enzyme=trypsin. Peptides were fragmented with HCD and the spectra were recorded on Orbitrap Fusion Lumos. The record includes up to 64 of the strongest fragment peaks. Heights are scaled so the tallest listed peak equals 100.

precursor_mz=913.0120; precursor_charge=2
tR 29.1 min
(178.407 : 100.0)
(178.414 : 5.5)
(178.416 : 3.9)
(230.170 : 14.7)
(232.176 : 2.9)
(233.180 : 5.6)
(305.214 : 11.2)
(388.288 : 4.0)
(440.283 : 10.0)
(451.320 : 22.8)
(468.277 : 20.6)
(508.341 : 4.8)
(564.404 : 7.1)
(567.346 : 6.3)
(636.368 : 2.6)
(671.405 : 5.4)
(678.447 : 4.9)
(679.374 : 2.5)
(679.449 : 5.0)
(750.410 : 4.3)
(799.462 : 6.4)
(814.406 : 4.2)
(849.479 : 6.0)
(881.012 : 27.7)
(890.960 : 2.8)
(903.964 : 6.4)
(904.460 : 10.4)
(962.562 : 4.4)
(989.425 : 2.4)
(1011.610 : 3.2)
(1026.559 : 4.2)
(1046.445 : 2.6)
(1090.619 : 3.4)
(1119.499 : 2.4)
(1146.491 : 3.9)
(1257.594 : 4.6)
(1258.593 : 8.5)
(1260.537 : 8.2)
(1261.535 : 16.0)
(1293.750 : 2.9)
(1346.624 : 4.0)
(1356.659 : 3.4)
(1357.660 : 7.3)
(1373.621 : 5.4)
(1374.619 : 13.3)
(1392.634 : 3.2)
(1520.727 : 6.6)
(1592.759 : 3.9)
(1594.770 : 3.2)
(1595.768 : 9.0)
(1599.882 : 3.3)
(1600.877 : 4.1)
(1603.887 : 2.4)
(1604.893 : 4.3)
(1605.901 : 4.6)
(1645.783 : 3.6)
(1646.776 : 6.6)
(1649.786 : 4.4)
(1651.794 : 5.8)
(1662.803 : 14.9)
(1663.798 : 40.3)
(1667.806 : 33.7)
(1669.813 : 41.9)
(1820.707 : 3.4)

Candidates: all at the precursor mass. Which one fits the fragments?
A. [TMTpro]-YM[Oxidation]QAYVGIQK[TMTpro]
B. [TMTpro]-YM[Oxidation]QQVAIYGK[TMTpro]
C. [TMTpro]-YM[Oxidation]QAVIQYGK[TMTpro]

C.

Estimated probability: 99%
Assignments:
451.320 → y1
508.341 → y2
671.405 → y3
799.462 → y4
1011.610 → y6
679.374 → y9²⁺
468.277 → b1
814.406 → b4
1026.559 → b6
1293.750 → y9-CH4SO
750.410 → b4-CH4SO
849.479 → b5-CH4SO
962.562 → b6-CH4SO
1090.619 → b7-CH4SO
440.283 → a1
881.012 → precursor-CH4SO²⁺
305.214 → cleaved tag